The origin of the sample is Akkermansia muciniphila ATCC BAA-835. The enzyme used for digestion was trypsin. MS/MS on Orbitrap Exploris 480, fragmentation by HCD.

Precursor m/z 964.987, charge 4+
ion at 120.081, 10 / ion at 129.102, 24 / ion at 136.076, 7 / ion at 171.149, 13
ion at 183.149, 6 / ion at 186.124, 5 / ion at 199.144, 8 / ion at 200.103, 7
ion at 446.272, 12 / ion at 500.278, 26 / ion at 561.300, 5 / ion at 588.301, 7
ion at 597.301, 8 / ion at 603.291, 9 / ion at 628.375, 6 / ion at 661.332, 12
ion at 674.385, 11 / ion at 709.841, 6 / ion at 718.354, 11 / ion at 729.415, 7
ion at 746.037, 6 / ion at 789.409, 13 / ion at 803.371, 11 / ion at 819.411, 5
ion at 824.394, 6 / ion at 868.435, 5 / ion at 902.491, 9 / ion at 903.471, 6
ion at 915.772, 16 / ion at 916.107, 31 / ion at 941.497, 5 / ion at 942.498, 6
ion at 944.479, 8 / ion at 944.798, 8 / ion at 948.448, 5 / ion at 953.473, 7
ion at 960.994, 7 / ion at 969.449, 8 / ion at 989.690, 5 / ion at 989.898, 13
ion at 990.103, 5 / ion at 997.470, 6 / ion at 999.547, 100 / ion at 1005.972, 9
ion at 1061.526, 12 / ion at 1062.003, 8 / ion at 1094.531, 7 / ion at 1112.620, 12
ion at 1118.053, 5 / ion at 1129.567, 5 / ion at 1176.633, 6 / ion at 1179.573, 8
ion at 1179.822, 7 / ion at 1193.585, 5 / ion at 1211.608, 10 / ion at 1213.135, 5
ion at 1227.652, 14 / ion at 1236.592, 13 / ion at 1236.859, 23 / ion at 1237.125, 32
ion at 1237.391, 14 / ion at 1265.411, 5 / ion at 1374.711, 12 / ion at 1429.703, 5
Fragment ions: 446.272 (y4) | 561.300 (y5) | 674.385 (y6) | 789.409 (y7) | 902.491 (y8) | 999.547 (y9) | 500.278 (y9^2) | 1112.620 (y10) | 1227.652 (y11) | 1374.711 (y12) | 1211.608 (y22^2) | 868.435 (y31^4) | 603.291 (b5) | 803.371 (b7) | 1094.531 (b9) | 1193.585 (b10) | 597.301 (b10^2) | 661.332 (b11^2) | 718.354 (b12^2) | 824.394 (b14^2) | 997.470 (b18^2) | 1118.053 (b20^2) | 915.772 (b24^3) | 1429.703 (b25^2) | 953.473 (b25^3) | 588.301 (b10-H2O^2) | 709.841 (b12-NH3^2) | 186.124 (int. GK) | 120.081 (immonium F) | 136.076 (immonium Y) | 916.107 (b24^3 isotope)
Shortlist:
1. VMRTDAEYKVQNPDGTMGKITFFDIPLDLDSIAR (very strong)
Monoisotopic mass: 3855.9175 Da
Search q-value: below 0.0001
Neutral mass: 3855.919 Da
Order taken from the database: V1-R3, T4-D5, A6-E7, Y8-K9, P13-D14, G15-G18, K19-I20, T21-F22, S31-R34